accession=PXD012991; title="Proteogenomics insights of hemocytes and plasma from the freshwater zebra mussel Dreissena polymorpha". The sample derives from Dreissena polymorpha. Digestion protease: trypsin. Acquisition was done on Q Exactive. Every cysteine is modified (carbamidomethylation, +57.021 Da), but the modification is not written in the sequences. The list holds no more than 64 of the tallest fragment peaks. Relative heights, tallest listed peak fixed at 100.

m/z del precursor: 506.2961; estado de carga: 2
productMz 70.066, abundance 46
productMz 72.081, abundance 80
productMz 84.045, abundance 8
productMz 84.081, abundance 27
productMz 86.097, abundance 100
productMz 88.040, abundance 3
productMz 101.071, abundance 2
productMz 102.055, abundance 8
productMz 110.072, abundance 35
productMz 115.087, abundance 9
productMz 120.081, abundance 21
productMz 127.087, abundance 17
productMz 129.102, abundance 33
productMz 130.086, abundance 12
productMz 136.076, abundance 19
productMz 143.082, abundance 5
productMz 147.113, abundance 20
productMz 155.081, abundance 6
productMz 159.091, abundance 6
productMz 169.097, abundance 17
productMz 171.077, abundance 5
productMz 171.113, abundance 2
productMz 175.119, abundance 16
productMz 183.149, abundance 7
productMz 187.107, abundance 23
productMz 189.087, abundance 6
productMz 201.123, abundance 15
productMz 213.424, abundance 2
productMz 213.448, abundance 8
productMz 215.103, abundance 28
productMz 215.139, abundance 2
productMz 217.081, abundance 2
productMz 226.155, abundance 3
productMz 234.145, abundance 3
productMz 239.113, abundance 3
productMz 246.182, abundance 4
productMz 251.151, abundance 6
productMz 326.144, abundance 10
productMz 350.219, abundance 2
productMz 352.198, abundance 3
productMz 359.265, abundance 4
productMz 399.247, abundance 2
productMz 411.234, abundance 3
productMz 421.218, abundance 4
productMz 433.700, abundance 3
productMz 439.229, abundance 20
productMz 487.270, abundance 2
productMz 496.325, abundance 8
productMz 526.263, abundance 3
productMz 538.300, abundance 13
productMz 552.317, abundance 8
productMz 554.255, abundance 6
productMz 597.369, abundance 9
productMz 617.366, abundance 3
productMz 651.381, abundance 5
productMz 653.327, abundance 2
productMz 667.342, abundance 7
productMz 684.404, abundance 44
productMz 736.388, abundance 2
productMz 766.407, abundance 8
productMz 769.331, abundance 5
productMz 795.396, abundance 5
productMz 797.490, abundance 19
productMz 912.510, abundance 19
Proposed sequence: VDISTHLVK
Estimated probability: 0.99
Alternatives: none close
Modifications: none; Elemental formula: C45H78N12O14; Intensity explained: 66%; Bond coverage: 8 of 8; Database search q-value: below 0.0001; Source protein: Dolichyl-diphosphooligosaccharide--protein glycosyltransferase subunit 1 (DPMN_005286, A0A9D4MRV9); Position in protein: 40-48; Stretches of unproven order: none
Peak assignments:
| m/z | ion |
|---|---|
| 86.097 | imm(L/I) |
| 72.081 | imm(V) |
| 684.404 | y6 |
| 110.072 | imm(H) |
| 129.102 | y1-H2O |
| 215.103 | b2 |
| 84.081 | imm(K-NH3) |
| 187.107 | a2 |
| 439.229 | int ISTH |
| 147.113 | y1 |
| 797.490 | y7 |
| 912.510 | y8 |
| 201.123 | int IS |
| 130.086 | y1-NH3 |
| 326.144 | int STH |
| 597.369 | y5 |
| 766.407 | b7 |
| 496.325 | y4 |
| 251.151 | int HL |
| 189.087 | int ST |
| 171.077 | int ST-H2O |
| 246.182 | y2 |
| 359.265 | y3 |
| 352.198 | int THL |
| 239.113 | int TH |
| 88.040 | imm(D) |
| 350.219 | int HLV |
| 653.327 | b6 |
| 399.247 | y7(2+) |